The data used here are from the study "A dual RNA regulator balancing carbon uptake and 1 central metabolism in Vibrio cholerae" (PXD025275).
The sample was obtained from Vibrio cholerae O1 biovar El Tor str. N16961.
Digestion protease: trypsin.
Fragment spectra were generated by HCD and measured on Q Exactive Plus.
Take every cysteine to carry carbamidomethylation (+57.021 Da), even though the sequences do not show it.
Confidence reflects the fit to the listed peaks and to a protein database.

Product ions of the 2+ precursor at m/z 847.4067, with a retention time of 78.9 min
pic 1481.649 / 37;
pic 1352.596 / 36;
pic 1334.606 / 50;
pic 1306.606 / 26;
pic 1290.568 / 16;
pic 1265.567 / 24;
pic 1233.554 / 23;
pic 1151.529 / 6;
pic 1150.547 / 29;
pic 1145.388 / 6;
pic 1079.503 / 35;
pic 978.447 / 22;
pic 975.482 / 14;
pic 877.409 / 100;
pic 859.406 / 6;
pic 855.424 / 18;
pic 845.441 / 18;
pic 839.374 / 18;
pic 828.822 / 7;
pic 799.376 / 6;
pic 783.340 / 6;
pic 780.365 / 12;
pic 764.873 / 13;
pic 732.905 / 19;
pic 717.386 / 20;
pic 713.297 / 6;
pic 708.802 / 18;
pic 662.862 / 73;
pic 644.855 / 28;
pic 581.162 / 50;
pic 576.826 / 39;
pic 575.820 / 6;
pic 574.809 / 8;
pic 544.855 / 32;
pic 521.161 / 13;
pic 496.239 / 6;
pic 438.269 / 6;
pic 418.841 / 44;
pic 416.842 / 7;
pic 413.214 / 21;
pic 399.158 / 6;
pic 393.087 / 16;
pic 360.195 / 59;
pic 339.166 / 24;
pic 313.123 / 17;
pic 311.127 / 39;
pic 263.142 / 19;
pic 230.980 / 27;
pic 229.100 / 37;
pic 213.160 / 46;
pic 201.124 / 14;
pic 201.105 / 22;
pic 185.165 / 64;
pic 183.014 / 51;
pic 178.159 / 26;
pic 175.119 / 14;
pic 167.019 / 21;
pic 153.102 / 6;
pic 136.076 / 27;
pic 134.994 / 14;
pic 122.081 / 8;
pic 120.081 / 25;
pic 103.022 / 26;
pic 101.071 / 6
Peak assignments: 877.409: y8, 185.165: a2, 360.195: y3, 1334.606: b13, 213.160: b2, 1481.649: y14, 1352.596: y13, 1079.503: y10, 1150.547: y11, 1306.606: a13, 1265.567: y12, 1233.554: b12, 978.447: y9, 263.142: y2, 799.376: b8-H2O, 859.406: y8-H2O
Peptide matches:
1) IVESDATTPPAETPML with a sodium ion in place of a proton (+21.982 Da) (unlocalised) (highly likely)
From protein: Uncharacterized protein (VC_0165, Q9KVI1); Position in protein: 353-368; Taxon: Vibrio cholerae